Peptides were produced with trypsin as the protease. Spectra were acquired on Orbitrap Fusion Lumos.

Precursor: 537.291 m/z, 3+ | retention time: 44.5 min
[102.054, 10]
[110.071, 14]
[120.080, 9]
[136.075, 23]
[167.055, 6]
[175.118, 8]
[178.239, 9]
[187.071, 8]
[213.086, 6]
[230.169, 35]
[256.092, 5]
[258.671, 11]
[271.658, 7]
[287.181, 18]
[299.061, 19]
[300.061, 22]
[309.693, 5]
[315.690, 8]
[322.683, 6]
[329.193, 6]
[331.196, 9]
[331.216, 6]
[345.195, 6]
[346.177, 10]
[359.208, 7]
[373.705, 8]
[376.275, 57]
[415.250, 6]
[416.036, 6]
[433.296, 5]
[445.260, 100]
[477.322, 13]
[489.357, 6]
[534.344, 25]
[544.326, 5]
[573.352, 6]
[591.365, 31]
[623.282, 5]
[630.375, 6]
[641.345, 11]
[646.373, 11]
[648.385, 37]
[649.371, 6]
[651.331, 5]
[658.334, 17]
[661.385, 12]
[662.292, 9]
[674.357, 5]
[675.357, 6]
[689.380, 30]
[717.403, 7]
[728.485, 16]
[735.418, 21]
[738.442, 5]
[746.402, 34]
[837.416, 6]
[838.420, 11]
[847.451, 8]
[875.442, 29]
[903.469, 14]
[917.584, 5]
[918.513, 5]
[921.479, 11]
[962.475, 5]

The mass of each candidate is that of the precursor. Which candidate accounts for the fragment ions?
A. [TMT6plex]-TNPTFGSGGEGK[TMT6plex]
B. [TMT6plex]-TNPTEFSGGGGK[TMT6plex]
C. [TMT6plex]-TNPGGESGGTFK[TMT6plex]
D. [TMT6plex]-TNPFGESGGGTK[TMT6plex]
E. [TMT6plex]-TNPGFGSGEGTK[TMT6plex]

D, that is, [TMT6plex]-TNPFGESGGGTK[TMT6plex].

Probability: 99%
Fragment annotation: b(2) 445.260 | y(1) 376.275 | y(5) 648.385 | whole tag 230.169 | b(5) 746.402 | y(4) 591.365 | b(4) 689.380 | b(6) 875.442 | y(3) 534.344 | y(6) 735.418 | y(4)-H2O 2+ 287.181 | y(8)-H2O 903.469 | y(2) 477.322 | a(4) 661.385 | y(8) 921.479 | y(3)-H2O 2+ 258.671 | imm(E) 102.054 | imm(F) 120.080 | a(6) 847.451 | internal-GE 187.071 | y(5)-H2O 2+ 315.690 | y(6)-H2O 2+ 359.208 | y(6)-H2O 717.403 | y(5)-H2O 630.375 | b(1) 331.216 | y(4)-H2O 573.352 | b(7) 962.475